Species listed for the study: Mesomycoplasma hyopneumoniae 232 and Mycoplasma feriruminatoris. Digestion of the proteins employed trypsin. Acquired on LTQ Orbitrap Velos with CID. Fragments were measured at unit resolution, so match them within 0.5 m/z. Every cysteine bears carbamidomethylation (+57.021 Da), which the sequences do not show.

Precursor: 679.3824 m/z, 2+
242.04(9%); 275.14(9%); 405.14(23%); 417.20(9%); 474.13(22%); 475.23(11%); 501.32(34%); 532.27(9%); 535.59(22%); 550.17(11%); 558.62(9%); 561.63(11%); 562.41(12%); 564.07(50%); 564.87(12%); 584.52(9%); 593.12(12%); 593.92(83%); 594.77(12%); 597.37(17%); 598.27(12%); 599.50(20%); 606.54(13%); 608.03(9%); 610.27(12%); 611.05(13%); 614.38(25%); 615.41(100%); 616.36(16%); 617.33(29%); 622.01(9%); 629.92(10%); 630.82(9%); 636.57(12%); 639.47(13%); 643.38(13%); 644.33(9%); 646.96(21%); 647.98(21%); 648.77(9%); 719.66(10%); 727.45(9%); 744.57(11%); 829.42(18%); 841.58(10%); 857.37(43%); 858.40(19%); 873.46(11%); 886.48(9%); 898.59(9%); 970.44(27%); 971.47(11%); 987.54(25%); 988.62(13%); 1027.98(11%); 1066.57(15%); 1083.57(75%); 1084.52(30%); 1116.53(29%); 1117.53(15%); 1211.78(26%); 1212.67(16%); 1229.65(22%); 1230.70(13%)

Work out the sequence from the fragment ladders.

At charge 2+, a precursor m/z of 679.3824 gives a neutral mass of 1356.750 Da.

y ladder from the C-terminus, baseline water + proton = 19.018:
y2 275.14: +256.12 = perhaps K/Q + K/Q
y4 501.32: +226.18 = maybe E + P, or L/I + L/I; order not shown
y5 616.36: +115.04 = D
y6 744.57: +128.21 = K/Q
y7 873.46: +128.89 = E
y8 987.54: +114.08 = N
y9 1116.53: +128.99 = E
y10 1229.65: +113.12 = L/I
From: last y ion; to: whole peptide (MH+); difference: 128.11 = K/Q

The b-ion series, read from the N-terminus, with a start of 1.007 (one proton):
b2 242.04: +241.03 = maybe K/Q + L/I; order not shown
b(n) 614.38: +372.34 = perhaps W + W
b(n) 857.37: +242.99 = maybe D + K/Q, or E + N, or G + W, or R + S; order not shown
b(n) 970.44: +113.07 = L/I
b(n) 1083.57: +113.13 = L/I
Delta (MH+ - H2O - last b): 256.18 = perhaps K/Q + K/Q

That gives (K/Q)LENE(K/Q)DLL<256.12>; these steps do not settle the rest. Read L as L or I.

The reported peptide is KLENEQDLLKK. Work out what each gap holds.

256.12 Da is KK, whose residues add up to 256.190.
The peptide's calculated mass is 1356.761 Da.

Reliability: 90%
Annotation:
ion	m/z
y10(2+)	615.41
b9	1083.57
b7	857.37
y4	501.32
b9 13C	1084.52
y9	1116.53
b8	970.44
b5	614.38
y8	987.54
y10	1229.65
b7 13C	858.40
a7	829.42
y5	616.36
y9 13C	1117.53
b9-NH3	1066.57
y10 13C	1230.70
y8 13C	988.62
b8 13C	971.47
y7	873.46
y6	744.57
y6-NH3	727.45
b2	242.04
y2	275.14